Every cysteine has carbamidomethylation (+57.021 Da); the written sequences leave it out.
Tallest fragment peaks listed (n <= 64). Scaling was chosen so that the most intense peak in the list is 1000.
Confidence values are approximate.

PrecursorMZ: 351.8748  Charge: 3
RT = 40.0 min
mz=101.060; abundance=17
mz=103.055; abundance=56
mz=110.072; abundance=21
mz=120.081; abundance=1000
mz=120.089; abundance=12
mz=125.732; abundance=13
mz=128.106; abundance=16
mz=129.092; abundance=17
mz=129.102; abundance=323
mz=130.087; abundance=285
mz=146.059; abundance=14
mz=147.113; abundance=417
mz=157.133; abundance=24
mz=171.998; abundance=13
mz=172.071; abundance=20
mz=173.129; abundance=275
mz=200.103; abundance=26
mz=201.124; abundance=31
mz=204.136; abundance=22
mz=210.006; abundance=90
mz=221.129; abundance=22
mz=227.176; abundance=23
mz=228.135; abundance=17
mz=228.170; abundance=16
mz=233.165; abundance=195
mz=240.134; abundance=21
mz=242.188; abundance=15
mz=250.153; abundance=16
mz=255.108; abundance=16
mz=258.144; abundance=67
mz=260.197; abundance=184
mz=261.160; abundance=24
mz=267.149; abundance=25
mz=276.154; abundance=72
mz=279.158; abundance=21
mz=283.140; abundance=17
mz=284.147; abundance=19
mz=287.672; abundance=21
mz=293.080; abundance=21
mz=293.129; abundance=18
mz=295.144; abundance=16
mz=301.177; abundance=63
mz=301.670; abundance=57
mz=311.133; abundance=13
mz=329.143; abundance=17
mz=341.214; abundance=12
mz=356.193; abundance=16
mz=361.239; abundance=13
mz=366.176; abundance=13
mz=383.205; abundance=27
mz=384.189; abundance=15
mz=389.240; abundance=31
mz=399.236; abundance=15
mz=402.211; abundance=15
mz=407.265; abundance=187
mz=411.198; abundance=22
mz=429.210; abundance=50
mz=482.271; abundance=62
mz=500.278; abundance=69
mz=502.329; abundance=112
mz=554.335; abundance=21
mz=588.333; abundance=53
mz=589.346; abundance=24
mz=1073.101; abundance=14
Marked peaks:
* 120.081 = imm F
* 147.113 = y1
* 129.102 = y1-H2O
* 130.087 = y1-NH3
* 233.165 = internal-FI-CO
* 407.265 = y3
* 260.197 = y2
* 276.154 = y7+++
* 500.278 = b5
* 482.271 = b5-H2O
* 267.149 = internal-FF-CO
* 261.160 = internal-FI
* 204.136 = y3++
* 554.335 = y4
* 172.071 = internal-GN
* 228.170 = b2
* 295.144 = internal-FF
* 242.188 = y2-H2O
* 399.236 = b4
Likeliest peptide: VKGNTFFIK - high
PTMs: none
Molecular formula: C51H80N12O12
Theoretical neutral mass: 1052.6019 Da
Precursor mass error: +0.7 ppm
Matched intensity: 67%
Backbone bonds with an ion: 6 of 8
Protein: Beta-lactamase-like protein (CD630_03440, Q18D83)
Protein's organism: Clostridioides difficile
Observed mass: 1052.603 Da

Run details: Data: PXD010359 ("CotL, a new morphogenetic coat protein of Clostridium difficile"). The sample was obtained from Clostridioides difficile 630. The study characterises CotL, a spore coat protein of Clostridioides difficile needed for assembly of the spore coat and exosporium. Shotgun proteomics of purified spores was used to identify spore proteins. Only one run, from strain 630 spores, is deposited here. Experimental condition: strain: 630; material: spores; extract: total spore proteins, urea 8 M. Proteins were digested with trypsin. Fragmentation by HCD; spectra measured on Q Exactive HF.